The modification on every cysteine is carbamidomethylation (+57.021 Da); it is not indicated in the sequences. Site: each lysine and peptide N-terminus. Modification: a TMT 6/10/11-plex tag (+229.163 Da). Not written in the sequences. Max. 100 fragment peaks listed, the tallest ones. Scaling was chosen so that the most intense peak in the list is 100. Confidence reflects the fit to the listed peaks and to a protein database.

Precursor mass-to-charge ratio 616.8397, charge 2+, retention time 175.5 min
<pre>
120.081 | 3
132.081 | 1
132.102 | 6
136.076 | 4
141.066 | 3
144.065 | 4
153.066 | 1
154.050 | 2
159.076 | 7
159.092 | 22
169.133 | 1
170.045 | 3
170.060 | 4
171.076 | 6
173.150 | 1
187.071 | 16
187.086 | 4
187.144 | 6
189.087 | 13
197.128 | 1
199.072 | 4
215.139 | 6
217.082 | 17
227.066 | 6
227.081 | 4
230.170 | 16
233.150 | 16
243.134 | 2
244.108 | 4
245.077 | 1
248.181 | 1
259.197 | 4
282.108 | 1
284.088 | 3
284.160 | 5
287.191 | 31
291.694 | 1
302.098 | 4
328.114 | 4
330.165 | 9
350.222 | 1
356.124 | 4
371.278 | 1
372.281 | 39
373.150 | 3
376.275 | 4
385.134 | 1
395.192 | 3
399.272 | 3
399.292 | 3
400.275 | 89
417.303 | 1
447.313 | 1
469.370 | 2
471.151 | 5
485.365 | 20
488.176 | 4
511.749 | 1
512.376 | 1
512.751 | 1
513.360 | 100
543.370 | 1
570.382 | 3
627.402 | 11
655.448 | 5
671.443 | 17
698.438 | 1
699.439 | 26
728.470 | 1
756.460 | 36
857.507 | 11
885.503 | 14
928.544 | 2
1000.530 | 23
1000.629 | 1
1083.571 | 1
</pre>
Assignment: GIIWGEDTL
Posterior probability: 0.99
PTMs: only the fixed ones; Chemical formula: C54[13C]4H90N11[15N]O17; Calculated mass: 1231.6651 Da; Precursor mass error: -0.2 ppm; Explained intensity: 82%; Backbone bonds with an ion: 8 of 8; Taxon: Homo sapiens; Termini: one end was not made by the enzyme
Fragment assignments: y1+ = 132.102 | int(GE-CO) = 159.076 | immonium W = 159.092 | int(GE) = 187.071 | int(DT-CO) = 189.087 | int(DT-H2O) = 199.072 | y2-H2O+ = 215.139 | int(DT) = 217.082 | int(ED-H2O) = 227.066 | cleaved tag = 230.170 | y2+ = 233.150 | int(WG) = 244.108 | int(ED) = 245.077 | a1+ = 259.197 | int(GED-H2O) = 284.088 | b1+ = 287.191 | int(GED) = 302.098 | y3-H2O+ = 330.165 | a2+ = 372.281 | int(WGE) = 373.150 | b2+ = 400.275 | a3+ = 485.365 | int(WGED) = 488.176 | b3+ = 513.360 | a4+ = 671.443 | b4+ = 699.439 | a5+ = 728.470 | b5+ = 756.460 | a6+ = 857.507 | b6+ = 885.503 | b7+ = 1000.530 | b8-H2O+ = 1083.571

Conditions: The sample analysed here came from Homo sapiens. Sample conditions: material: lung tissue; clinical group: never-smoker lung adenocarcinoma without EGFR or ALK alteration; extract: tryptic peptides, high-pH reversed-phase fraction, global proteome; fraction: 19. The peptides come from proteins digested with trypsin. How were the spectra acquired? On Q Exactive, using HCD.